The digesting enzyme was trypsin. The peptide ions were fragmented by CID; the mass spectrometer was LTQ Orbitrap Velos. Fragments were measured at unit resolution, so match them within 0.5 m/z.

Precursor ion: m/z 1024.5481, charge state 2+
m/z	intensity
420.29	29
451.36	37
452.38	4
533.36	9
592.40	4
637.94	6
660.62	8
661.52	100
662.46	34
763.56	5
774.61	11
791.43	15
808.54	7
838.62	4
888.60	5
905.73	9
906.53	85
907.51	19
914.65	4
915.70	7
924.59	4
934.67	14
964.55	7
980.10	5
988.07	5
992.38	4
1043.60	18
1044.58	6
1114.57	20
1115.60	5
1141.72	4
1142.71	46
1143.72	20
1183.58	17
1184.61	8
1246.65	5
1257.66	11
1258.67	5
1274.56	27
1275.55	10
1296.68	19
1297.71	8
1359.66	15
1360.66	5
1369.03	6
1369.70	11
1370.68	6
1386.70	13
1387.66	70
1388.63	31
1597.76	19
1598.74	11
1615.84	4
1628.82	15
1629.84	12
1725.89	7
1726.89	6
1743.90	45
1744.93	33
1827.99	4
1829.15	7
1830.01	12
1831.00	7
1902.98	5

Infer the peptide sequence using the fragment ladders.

Precursor m/z 1024.5481, charge 2+, neutral mass 2047.082 Da.

y ions read from the C-terminal end; the starting point is water plus a proton (19.018):
y1 451.36: +432.34 = K(+304.21)
y3 661.52: +210.16 = a gap consistent with L/I + P
y4 774.61: +113.09 = L/I
y5 934.67: +160.06 = C(+57.02)
y7 1142.71: +208.04 = a gap consistent with A + H
y8 1257.66: +114.95 = D
y9 1386.70: +129.04 = E
y11 1628.82: +242.12 = a gap consistent with E + L/I, or N + Q
Remaining mass between the last y ion and MH+: 419.27 = D with the terminal +304.21

b series | from N-terminus | start H+ (1.007):
b1 420.29: +419.28 = D with the terminal +304.21
b2 533.36: +113.07 = L/I
b4 791.43: +258.07 = a gap consistent with E + E
b5 906.53: +115.10 = D
b6 1043.60: +137.07 = H
b7 1114.57: +70.97 = A
b8 1274.56: +159.99 = C(+57.02)
b9 1387.66: +113.10 = L/I
b11 1597.76: +210.10 = a gap consistent with L/I + P
From the last b ion up to MH+ less water: 432.32 = K(+304.21)

b 533.36 plus y 1386.70 differs from the neutral mass plus two protons by 129.04 = E

Putting the steps together: (+304.21)-DLEEDHAC(+57.02)L(210.10 Da)K(+304.21). This is not a full sequence. Leu and Ile weigh the same, so both are written L.

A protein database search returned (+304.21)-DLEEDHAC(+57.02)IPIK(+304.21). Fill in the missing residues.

210.10 Da is PI, whose residues add up to 210.137.
Total: 2047.087 Da calculated, 2047.082 Da from the precursor.

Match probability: 99%
Peak annotations: y1 (451.36); y3 (661.52); y4 (774.61); y5 (934.67); y7 (1142.71); y8 (1257.66); y9 (1386.70); y11 (1628.82); b1 (420.29); b2 (533.36); b4 (791.43); b5 (906.53); b6 (1043.60); b7 (1114.57); b8 (1274.56); b8++ (637.94); b9 (1387.66); b11 (1597.76); b5-H2O (888.60); a4 (763.56); a8 (1246.65); a9 (1359.66); b9-H2O or y9-NH3 (1369.70); y1 isotope (452.38); b5 isotope (907.51); b6 isotope (1044.58); b7 isotope (1115.60); y7 isotope (1143.72); y8 isotope (1258.67); b8 isotope (1275.55); b9 isotope (1388.63); b11 isotope (1598.74); y11 isotope (1629.84)